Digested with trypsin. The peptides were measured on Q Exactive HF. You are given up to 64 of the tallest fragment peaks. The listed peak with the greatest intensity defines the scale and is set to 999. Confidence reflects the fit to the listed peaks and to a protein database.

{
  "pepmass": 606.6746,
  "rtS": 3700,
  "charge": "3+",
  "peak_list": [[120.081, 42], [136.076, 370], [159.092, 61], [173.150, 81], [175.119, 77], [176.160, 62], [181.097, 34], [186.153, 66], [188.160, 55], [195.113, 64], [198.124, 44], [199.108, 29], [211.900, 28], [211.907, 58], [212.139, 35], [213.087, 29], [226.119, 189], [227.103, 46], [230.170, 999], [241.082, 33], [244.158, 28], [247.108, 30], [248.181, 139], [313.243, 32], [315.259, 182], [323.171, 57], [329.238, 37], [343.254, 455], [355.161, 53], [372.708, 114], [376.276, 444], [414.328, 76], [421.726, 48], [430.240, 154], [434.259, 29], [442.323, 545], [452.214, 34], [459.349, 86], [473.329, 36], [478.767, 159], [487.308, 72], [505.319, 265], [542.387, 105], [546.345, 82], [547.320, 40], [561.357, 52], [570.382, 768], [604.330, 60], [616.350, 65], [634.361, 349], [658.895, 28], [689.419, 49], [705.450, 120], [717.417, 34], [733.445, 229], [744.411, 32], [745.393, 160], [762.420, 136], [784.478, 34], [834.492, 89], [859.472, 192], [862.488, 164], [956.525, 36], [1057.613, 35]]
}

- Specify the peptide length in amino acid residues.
  11 residues long.

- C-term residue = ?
  It is lysine (K).

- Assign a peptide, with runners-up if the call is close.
  (tmt)-LVQYEPPQEEK(tmt) (almost certain, 99%)

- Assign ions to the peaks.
  376.276 (y(1)), 505.319 (y(2)), 634.361 (y(3)), 762.420 (y(4)), 859.472 (y(5)), 430.240 (y(5)(2+)), 956.525 (y(6)), 478.767 (y(6)(2+)), 343.254 (b(1)), 442.323 (b(2)), 570.382 (b(3)), 733.445 (b(4)), 862.488 (b(5)), 487.308 (y(2)-H2O), 244.158 (y(2)-H2O(2+)), 616.350 (y(3)-H2O), 744.411 (y(4)-H2O), 745.393 (y(4)-NH3), 372.708 (y(4)-H2O(2+)), 421.726 (y(5)-NH3(2+)), 315.259 (a(1)), 414.328 (a(2)), 542.387 (a(3)), 705.450 (a(4)), 834.492 (a(5)), 195.113 (internal-PP), 198.124 (internal-PQ-CO), 199.108 (internal-EP-CO), 226.119 (internal-PQ), 227.103 (internal-EP), 323.171 (internal-PPQ), 355.161 (internal-PQE), 452.214 (internal-EPPQ), 136.076 (imm(Y)), 230.170 (tag ion)

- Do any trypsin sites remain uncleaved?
  Zero missed sites.

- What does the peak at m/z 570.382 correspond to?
  The peak at m/z 570.382 is the ion b(3), which here means the first 3 residues (LVQ), charge 1+.

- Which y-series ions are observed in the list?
  y1, y2, y3, y4, y5 and y6.

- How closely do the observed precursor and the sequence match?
  The theoretical m/z is 606.6732, which gives an error of +2.4 ppm.